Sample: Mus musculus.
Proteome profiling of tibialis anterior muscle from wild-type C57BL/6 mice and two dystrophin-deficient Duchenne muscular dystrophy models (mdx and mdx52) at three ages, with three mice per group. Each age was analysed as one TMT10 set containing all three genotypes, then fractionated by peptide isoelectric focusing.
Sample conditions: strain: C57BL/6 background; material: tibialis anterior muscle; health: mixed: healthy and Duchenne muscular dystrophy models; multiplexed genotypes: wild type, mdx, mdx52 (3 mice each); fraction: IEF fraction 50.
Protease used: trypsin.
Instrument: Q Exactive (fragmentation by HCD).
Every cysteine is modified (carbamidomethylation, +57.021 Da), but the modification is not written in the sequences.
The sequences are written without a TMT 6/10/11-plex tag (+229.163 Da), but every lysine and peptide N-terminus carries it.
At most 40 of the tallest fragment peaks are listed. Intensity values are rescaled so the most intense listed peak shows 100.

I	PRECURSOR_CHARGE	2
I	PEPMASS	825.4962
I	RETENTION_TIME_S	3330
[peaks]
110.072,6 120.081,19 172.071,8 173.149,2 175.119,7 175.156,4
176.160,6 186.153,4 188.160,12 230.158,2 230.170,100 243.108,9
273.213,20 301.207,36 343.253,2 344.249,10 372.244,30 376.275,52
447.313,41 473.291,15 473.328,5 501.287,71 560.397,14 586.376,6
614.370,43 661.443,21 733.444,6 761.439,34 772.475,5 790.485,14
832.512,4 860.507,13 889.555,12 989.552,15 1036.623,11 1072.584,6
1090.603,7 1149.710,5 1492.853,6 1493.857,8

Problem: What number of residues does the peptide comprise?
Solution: It contains 11 residues.

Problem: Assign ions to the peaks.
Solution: 376.28 (y1); 447.31 (y2); 560.40 (y3); 661.44 (y4); 790.49 (y5); 889.56 (y6); 1036.62 (y7); 1149.71 (y8); 301.21 (b1); 372.24 (b2); 501.29 (b3); 614.37 (b4); 761.44 (b5); 860.51 (b6); 989.55 (b7); 1090.60 (b8); 772.48 (y5-18); 1072.58 (b8-18); 273.21 (a1); 344.25 (a2); 473.29 (a3); 586.38 (a4); 733.44 (a5); 832.51 (a6); 120.08 (imm. F); 230.17 (intact tag)

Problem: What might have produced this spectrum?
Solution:
  AAELFVETIAK 0.99

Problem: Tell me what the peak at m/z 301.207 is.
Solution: You are looking at b1 at m/z 301.207, which corresponds to the first residue (A), charge 1+.